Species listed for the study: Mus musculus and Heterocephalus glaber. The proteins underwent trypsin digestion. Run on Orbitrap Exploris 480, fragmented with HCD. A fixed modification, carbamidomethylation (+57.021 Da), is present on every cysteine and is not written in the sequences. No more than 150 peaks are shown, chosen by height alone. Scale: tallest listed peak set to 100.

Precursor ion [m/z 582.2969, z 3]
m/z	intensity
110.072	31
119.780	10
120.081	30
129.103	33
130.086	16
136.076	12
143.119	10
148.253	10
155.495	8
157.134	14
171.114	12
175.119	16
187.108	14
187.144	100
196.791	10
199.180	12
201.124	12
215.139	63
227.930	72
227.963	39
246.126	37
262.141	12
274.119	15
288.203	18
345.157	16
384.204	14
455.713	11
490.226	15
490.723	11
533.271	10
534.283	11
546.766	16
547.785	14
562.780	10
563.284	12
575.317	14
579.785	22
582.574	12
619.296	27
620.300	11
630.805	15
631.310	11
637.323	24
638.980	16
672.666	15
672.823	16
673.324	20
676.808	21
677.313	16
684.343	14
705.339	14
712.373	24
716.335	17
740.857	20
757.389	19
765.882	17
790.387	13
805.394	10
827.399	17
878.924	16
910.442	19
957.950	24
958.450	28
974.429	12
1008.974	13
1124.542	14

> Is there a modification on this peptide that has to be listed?
Yes. To be listed: oxidation on M8.

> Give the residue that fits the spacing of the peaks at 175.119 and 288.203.
Difference 113.084, in line with leucine or isoleucine (L/I) (residue mass 113.084).

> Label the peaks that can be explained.
y1 +R at 175.119, y2 +L at 288.203, y5 +TGE at 575.317, y6 +H at 712.373, y7 +D at 827.399, y8 +M[+15.9949] at 974.429, y10^2+ +AL at 579.785, y11^2+ +W at 672.823, y12^2+ +S at 716.335, y13^2+ +V at 765.882, b2 +TL at 215.139, y8-64 at 910.442, y10-64^2+ at 547.785, y12-64^2+ at 684.343, a2 at 187.144, internal SWA at 345.157, imm(H) at 110.072, y11^2+ M+1 at 673.324

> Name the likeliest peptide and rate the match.
TLVSWALM[+15.9949]DHTGELR
Reliability: firm
Not ruled out: none

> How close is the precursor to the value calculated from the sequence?
The error is +4.3 ppm, given a calculated m/z of 582.2944.

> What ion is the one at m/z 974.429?
m/z 974.429: y8, the last 8 residues (MDHTGELR), charge 1+.

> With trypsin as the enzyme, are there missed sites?
There are none.

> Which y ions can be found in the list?
y1, y2, y5, y6, y7, y8, y10, y11, y12 and y13.